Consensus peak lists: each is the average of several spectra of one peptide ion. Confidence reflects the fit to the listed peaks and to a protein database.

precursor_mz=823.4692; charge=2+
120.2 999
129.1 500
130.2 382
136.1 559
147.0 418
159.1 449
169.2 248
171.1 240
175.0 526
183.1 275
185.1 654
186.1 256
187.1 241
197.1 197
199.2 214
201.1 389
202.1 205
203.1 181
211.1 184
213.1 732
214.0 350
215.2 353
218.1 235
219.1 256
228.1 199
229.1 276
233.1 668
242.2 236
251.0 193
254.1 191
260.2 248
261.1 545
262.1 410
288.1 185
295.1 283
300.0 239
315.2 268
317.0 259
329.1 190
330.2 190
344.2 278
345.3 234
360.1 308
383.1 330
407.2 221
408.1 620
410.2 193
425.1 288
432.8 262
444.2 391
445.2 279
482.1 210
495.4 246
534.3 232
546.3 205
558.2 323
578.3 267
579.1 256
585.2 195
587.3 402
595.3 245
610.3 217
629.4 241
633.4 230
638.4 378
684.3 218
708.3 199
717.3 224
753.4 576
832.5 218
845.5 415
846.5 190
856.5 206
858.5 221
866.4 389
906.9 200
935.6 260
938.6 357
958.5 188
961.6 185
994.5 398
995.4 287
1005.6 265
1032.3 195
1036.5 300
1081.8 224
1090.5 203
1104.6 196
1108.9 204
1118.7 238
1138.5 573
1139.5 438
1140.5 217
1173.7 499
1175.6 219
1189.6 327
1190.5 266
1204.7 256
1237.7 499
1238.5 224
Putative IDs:
* VLFIHTGGLLGLYDK (prob. 0.99)
Modified residues: none
Formula: C79H124N18O20
Theoretical neutral mass: 1644.9239 Da
Intensity explained: 24%
Cleavages seen: 9 of 14
Residues the ladder does not order: V1-L2, G7-L9, G11-L12, Y13-D14
Peak identities: {"immonium F": 120.2, "y1-H2O": 129.1, "immonium Y": 136.1, "y1": 147.0, "a2": 185.1, "b2": 213.1, "b3": 360.1, "y3-H2O": 407.2, "y3": 425.1, "y5-NH3 or y11-H2O^2": 578.3, "y11^2": 587.3, "y5": 595.3, "b5": 610.3, "y6": 708.3, "y9": 935.6, "b9": 938.6, "y10": 1036.5, "y11": 1173.7}

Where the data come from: This sample is of Zea mays origin. Fragmented using HCD. Fragment masses are of low resolution, good to about 0.5 m/z.